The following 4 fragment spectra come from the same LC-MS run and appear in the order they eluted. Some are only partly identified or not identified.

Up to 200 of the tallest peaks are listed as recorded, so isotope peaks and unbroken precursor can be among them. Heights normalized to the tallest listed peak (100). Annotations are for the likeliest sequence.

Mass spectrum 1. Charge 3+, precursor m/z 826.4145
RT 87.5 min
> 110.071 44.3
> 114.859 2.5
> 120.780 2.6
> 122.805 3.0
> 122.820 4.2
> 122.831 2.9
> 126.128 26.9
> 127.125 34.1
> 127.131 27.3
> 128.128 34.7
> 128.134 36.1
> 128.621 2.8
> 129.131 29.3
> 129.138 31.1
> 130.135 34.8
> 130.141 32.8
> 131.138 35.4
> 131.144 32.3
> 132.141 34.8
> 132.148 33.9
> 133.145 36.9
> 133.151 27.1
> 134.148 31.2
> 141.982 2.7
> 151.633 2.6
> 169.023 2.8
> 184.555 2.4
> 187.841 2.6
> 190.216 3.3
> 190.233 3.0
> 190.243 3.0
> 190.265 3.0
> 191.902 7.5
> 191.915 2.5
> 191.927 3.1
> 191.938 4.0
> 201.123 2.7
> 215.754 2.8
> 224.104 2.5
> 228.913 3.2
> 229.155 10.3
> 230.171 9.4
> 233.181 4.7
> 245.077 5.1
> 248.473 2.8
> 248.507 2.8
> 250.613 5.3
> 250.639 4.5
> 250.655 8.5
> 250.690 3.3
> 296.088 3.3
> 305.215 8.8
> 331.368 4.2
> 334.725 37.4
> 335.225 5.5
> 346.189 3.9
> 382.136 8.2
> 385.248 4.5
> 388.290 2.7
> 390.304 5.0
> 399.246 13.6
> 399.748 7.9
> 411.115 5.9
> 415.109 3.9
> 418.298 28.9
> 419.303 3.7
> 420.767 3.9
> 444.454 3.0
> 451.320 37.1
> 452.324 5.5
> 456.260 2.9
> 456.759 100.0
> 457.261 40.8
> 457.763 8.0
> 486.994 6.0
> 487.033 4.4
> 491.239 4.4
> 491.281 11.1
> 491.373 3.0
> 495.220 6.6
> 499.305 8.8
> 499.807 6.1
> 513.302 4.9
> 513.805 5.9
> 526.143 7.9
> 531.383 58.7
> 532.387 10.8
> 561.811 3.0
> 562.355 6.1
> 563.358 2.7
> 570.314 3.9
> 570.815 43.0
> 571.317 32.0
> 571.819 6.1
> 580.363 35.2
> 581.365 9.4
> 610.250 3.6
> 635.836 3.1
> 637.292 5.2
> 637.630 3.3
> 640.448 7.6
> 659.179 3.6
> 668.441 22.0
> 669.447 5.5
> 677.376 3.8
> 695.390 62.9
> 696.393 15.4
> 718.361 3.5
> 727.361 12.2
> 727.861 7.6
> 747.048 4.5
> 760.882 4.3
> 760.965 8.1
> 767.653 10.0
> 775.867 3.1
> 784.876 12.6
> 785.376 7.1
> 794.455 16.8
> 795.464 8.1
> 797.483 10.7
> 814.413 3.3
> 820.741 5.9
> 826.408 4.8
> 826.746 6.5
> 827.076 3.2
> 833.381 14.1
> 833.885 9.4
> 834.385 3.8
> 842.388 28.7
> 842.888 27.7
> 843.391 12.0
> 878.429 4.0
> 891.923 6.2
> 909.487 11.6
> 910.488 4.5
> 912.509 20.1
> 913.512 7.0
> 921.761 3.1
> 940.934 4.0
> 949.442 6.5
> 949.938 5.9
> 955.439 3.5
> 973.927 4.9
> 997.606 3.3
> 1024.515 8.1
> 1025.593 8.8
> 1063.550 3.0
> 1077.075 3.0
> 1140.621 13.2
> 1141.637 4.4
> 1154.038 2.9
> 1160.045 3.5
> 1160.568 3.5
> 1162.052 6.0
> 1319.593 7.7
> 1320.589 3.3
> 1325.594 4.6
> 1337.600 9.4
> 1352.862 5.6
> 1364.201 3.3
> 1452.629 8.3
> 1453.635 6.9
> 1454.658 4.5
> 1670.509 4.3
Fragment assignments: 451.320 y1 +K(+304.21); 580.363 y2 +E; 695.390 y3 +D; 794.455 y4 +V; 909.487 y5 +D; 1024.515 y6 +D; 1337.600 y9 +ES(-18.01)D; 1452.629 y10 +D; 973.927 y14++; 418.298 b1 +(+304.21)-L; 531.383 b2 +L; 668.441 b3 +H; 334.725 b3++; 797.483 b4 +E; 399.246 b4++; 912.509 b5 +D; 456.759 b5++; 1025.593 b6 +L; 513.302 b6++; 1140.621 b7 +D; 570.815 b7++; 727.361 b10++ +ES(-18.01)D; 784.876 b11++ +D; 842.388 b12++ +D; 891.923 b13++ +V; 949.442 b14++ +D; 562.355 y2-H2O; 677.376 y3-H2O; 1319.593 y9-H2O; 561.811 b7-H2O++; 718.361 b10-H2O++; 775.867 b11-H2O++; 833.381 b12-H2O++; 390.304 a1; 640.448 a3; 997.606 a6; 820.741 p-NH3+++; 826.408 p+++; 245.077 internal ED; 382.136 internal HED; 415.109 internal S(-18.01)DDD; 495.220 internal LHED; 110.071 imm(H); 305.215 whole tag; 126.128 reporter; 127.125 reporter; 127.131 reporter; 128.128 reporter; 128.134 reporter; 129.131 reporter; 129.138 reporter; 130.135 reporter; 130.141 reporter; 131.138 reporter; 131.144 reporter; 132.141 reporter; 132.148 reporter; 133.145 reporter; 133.151 reporter; 134.148 reporter; 335.225 b3++ iso1; 399.748 b4++ iso1; 419.303 b1 iso1; 452.324 y1 iso1; 457.261 b5++ iso1; 457.763 b5++ iso2; 513.805 b6++ iso1; 532.387 b2 iso1; 563.358 y2-H2O iso1; 571.317 b7++ iso1; 571.819 b7++ iso2; 581.365 y2 iso1; 669.447 b3 iso1; 696.393 y3 iso1; 727.861 b10++ iso1; 785.376 b11++ iso1; 795.464 y4 iso1; 826.746 p+++ iso1; 827.076 p+++ iso2; 833.885 b12-H2O++ iso1; 834.385 b12-H2O++ iso2; 842.888 b12++ iso1; 843.391 b12++ iso2; 910.488 y5 iso1; 913.512 b5 iso1; 949.938 b14++ iso1; 1320.589 y9-H2O iso1; 1453.635 y10 iso1
Candidate peptides:
1. (+304.21)-LLHEDLDES(-18.01)DDDVDEK(+304.21) (75%)
2. (+304.21)-LLHEDLDE(-18.01)SDDDVDEK(+304.21) (5%)
3. (+304.21)-LLHEDLDESD(-18.01)DDVDEK(+304.21) (5%)
The doubt is over which residue is modified.

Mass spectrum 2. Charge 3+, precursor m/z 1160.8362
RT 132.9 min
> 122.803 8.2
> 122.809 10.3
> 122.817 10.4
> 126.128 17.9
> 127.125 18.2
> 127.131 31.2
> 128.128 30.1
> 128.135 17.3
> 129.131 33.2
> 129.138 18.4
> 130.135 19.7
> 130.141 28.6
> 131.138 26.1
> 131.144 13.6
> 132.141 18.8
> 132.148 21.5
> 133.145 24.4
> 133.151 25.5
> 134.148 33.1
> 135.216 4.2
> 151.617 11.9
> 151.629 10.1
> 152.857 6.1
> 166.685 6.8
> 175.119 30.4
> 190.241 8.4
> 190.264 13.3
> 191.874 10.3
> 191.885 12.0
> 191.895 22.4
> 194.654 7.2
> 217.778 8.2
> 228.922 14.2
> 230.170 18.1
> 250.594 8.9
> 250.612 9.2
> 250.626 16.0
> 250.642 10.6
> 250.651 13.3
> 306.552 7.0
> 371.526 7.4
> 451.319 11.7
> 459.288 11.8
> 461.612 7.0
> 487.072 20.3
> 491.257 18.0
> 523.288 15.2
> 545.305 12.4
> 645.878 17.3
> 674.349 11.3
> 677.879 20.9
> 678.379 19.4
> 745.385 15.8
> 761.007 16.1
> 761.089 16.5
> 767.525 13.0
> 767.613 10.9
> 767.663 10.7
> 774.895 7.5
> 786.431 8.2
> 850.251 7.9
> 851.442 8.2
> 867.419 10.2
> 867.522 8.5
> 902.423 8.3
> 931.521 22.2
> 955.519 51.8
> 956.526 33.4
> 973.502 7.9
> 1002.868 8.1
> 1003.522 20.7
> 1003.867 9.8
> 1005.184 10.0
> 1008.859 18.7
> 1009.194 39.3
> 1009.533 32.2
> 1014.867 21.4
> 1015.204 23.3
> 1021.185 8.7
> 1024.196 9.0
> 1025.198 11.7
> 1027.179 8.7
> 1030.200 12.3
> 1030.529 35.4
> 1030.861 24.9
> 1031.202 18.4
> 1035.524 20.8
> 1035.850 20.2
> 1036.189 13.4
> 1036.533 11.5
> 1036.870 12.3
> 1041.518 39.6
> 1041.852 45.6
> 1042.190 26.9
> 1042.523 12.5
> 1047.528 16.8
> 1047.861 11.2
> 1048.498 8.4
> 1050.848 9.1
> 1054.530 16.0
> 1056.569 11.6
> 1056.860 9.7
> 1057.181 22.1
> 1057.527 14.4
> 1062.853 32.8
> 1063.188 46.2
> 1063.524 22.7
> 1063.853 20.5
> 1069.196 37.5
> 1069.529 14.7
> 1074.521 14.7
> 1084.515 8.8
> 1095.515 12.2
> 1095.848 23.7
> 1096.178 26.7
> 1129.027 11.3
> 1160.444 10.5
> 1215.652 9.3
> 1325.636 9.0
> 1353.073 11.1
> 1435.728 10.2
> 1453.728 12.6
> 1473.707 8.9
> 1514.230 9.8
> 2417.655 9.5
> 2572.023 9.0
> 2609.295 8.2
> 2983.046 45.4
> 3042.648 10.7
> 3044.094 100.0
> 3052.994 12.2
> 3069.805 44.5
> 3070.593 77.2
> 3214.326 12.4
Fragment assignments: 175.119 y1 +R; 545.305 y4 +QIE; 674.349 y5 +E; 745.385 y6 +A; 955.519 y8 +PI; 1056.569 y9 +T; 523.288 b2 +(+304.21)-M(+15.99)A; 931.521 b6; 459.288 b2-CH4SO; 867.522 b6-CH4SO; 677.879 b10-H3PO4++; 867.419 b13-H3PO4++; 126.128 reporter; 127.125 reporter; 127.131 reporter; 128.128 reporter; 128.135 reporter; 129.131 reporter; 129.138 reporter; 130.135 reporter; 130.141 reporter; 131.138 reporter; 131.144 reporter; 132.141 reporter; 132.148 reporter; 133.145 reporter; 133.151 reporter; 134.148 reporter; 678.379 b10-H3PO4++ iso1; 956.526 y8 iso1
Candidate peptides:
1. (+304.21)-M(+15.99)APTPIPTRS(+79.97)PS(+79.97)DS(+79.97)STAS(+79.97)TPIAEQIER (15%)
2. (+304.21)-M(+15.99)APTPIPTRS(+79.97)PS(+79.97)DSST(+79.97)AS(+79.97)TPIAEQIER (15%)
3. (+304.21)-M(+15.99)APTPIPTRS(+79.97)PS(+79.97)DSS(+79.97)TAS(+79.97)TPIAEQIER (10%)
4. (+304.21)-M(+15.99)APTPIPTRS(+79.97)PS(+79.97)DS(+79.97)S(+79.97)TASTPIAEQIER (10%)
5. something unlisted (50%)
The doubt is over which residue is modified.

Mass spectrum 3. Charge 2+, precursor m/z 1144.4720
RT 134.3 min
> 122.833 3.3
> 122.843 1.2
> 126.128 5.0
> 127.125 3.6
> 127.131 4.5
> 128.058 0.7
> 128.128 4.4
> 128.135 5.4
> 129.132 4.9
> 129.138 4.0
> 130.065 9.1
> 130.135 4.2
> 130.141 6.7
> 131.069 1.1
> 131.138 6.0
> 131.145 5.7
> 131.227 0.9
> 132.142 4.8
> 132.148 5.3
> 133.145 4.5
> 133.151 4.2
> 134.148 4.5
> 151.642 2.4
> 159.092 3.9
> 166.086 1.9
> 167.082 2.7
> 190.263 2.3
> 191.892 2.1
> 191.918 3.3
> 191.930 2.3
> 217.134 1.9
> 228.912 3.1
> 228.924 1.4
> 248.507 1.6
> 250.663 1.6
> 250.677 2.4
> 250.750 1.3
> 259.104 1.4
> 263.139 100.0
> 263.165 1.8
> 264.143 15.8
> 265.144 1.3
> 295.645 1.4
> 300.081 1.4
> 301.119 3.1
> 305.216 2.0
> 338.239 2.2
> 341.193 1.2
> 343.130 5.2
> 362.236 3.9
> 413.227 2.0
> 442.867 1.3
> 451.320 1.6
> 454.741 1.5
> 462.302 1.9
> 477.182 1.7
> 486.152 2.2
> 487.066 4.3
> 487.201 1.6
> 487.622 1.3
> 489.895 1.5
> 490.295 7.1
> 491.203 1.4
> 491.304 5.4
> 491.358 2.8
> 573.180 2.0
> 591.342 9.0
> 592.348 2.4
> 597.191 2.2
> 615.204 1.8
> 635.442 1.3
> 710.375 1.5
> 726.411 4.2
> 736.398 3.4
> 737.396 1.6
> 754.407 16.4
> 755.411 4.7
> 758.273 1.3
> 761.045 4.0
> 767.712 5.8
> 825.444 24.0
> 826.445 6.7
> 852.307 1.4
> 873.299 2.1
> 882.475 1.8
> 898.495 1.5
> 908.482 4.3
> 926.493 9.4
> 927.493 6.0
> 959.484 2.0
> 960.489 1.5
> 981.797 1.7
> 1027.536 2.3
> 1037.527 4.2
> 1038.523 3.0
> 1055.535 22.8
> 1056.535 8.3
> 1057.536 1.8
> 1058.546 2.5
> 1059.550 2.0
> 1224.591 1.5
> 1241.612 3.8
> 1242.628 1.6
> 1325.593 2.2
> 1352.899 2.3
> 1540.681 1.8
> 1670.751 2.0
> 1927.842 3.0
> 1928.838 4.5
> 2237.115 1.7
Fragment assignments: 166.086 y1 +F; 263.139 y2 +P; 362.236 b1 +(+304.21)-G; 490.295 b2 +Q; 591.342 b3 +T; 754.407 b4 +Y; 825.444 b5 +A; 926.493 b6 +T; 1055.535 b7 +E; 1241.612 b8 +W; 736.398 b4-H2O; 908.482 b6-H2O; 1037.527 b7-H2O; 1224.591 b8-NH3; 1540.681 b11-H3PO4; 1927.842 b15-H3PO4; 462.302 a2; 726.411 a4; 898.495 a6; 1027.536 a7; 259.104 internal SGN; 159.092 imm(W); 305.216 whole tag; 126.128 reporter; 127.125 reporter; 127.131 reporter; 128.128 reporter; 128.135 reporter; 129.132 reporter; 129.138 reporter; 130.135 reporter; 130.141 reporter; 131.138 reporter; 131.145 reporter; 132.142 reporter; 132.148 reporter; 133.145 reporter; 133.151 reporter; 134.148 reporter; 264.143 y2 iso1; 265.144 y2 iso2; 592.348 b3 iso1; 737.396 b4-H2O iso1; 755.411 b4 iso1; 826.445 b5 iso1; 927.493 b6 iso1; 1038.523 b7-H2O iso1; 1056.535 b7 iso1; 1057.536 b7 iso2; 1928.838 b15-H3PO4 iso1
Candidate peptides:
1. (+304.21)-GQTYATEWS(+79.97)DDESGNPF (60%)
2. (+304.21)-GQTYATEWSDDES(+79.97)GNPF (35%)
The doubt is over which residue is modified.

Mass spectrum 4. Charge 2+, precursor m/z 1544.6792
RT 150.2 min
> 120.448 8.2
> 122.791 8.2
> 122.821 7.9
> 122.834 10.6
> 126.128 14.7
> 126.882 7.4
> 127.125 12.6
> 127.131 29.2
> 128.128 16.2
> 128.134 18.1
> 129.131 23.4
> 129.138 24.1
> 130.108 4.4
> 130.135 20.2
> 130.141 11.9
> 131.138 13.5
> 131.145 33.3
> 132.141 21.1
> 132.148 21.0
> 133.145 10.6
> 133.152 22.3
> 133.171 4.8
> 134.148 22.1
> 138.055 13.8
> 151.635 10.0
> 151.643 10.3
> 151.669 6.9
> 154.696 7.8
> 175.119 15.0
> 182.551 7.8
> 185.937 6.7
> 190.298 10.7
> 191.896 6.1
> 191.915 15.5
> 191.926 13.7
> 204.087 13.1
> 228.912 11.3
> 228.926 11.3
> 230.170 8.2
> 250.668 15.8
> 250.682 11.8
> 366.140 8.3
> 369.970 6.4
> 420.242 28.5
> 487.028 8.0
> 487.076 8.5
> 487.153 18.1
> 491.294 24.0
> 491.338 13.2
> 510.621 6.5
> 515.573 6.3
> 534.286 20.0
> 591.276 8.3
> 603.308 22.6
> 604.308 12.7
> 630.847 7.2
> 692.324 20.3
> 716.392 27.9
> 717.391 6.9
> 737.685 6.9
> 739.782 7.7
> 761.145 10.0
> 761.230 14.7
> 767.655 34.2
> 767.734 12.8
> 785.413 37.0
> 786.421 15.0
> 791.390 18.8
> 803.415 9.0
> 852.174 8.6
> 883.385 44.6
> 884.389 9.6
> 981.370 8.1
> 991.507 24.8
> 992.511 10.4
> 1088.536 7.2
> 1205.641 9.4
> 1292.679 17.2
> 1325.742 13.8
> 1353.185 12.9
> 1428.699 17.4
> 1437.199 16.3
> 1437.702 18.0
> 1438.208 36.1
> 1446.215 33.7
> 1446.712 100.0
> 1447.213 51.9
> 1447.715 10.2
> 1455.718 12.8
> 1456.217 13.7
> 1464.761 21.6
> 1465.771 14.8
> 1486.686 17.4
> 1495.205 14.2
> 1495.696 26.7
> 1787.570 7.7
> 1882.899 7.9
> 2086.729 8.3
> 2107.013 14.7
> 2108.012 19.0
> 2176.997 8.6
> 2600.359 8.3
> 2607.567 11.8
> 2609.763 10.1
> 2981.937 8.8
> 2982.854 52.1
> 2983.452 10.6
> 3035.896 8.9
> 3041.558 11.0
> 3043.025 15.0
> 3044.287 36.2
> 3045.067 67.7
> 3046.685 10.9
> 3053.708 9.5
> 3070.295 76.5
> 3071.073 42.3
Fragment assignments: 175.119 y1 +R; 591.276 y5; 692.324 y6 +T; 791.390 y7 +V; 991.507 y9 +SL; 1205.641 y11 +TI; 1292.679 y12 +S; 1464.761 y14 +TA; 2107.013 y20; 420.242 b1 +(+304.21)-D; 534.286 b2 +N; 981.370 b5 +S(+79.97)IS(+79.97); 603.308 b3-H3PO4; 716.392 b4-H3PO4; 883.385 b5-H3PO4; 1495.205 p-H3PO4++; 126.128 reporter; 127.125 reporter; 127.131 reporter; 128.128 reporter; 128.134 reporter; 129.131 reporter; 129.138 reporter; 130.135 reporter; 130.141 reporter; 131.138 reporter; 131.145 reporter; 132.141 reporter; 132.148 reporter; 133.145 reporter; 133.152 reporter; 134.148 reporter; 604.308 b3-H3PO4 iso1; 717.391 b4-H3PO4 iso1; 884.389 b5-H3PO4 iso1; 992.511 y9 iso1; 1465.771 y14 iso1; 1495.696 p-H3PO4++ iso1; 2108.012 y20 iso1
Candidate peptides:
1. (+304.21)-DNS(+79.97)IS(+79.97)PESDVDTASTISLVTGETER as its M+1 isotope (99%)

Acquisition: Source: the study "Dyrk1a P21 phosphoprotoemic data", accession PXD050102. Sample origin: Mus musculus. The study characterises knock-in mice carrying a human autism-linked Dyrk1a frameshift mutation (I48K) and tests whether early chronic lithium treatment rescues their phenotypes. Whole-brain phospho-proteomes were compared between wild-type and mutant mice, vehicle- or lithium-treated, at postnatal day 21. Only two fraction runs are deposited, so each run likely holds several conditions. Whole brains snap-frozen, trypsin-digested, fractionated by solid-phase extraction; phosphopeptides enriched by site-specific antibody immunoaffinity (protein A beads); LC-MS/MS on Orbitrap Fusion. Experimental condition: material: whole brain; time: postnatal day 21; extract: phosphopeptide immunoaffinity enrichment. The proteins were cleaved with trypsin. Fragmentation by HCD; spectra measured on Orbitrap Fusion.